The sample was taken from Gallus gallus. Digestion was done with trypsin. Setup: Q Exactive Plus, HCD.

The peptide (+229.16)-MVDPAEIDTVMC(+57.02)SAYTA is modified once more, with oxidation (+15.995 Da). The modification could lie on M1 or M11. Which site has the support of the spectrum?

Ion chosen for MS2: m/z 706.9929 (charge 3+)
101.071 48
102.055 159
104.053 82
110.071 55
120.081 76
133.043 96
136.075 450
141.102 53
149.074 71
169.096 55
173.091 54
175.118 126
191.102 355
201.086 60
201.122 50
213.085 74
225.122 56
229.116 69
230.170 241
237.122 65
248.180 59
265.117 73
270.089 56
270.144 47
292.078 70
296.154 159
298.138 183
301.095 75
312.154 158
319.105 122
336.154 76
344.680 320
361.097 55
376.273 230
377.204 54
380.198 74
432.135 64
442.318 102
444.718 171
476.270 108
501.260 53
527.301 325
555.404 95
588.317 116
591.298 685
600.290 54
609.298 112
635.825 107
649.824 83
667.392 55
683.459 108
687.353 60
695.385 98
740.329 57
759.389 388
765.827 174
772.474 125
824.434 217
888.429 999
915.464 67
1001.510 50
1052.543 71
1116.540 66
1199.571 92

M1 bears the modification, and the peptide is (+229.16)-M(+15.99)VDPAEIDTVMC(+57.02)SAYTA. The ions b3+ at 591.298, b5+ at 759.389 and b6+ at 888.429 fit M1 and not M11.

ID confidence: very strong, 99%
Peaks accounted for: 102.055 [immonium E] | 104.053 [immonium M] | 133.043 [immonium C(cam)] | 136.075 [immonium Y] | 173.091 [y2-H2O+] | 191.102 [y2+] | 230.170 [tag ion] | 298.138 [PAE internal] | 301.095 [C(+57.02)SA-H2O internal] | 312.154 [VDP internal] | 319.105 [C(+57.02)SA internal] | 336.154 [y3-H2O+] | 377.204 [b1+] | 476.270 [b2+] | 527.301 [b3-CH4SO+] | 591.298 [b3+] | 695.385 [b5-CH4SO+] | 759.389 [b5+] | 824.434 [b6-CH4SO+] | 888.429 [b6+] | 1001.510 [b7+] | 1052.543 [b8-CH4SO+] | 1116.540 [b8+] | 1199.571 [b9-H2O+]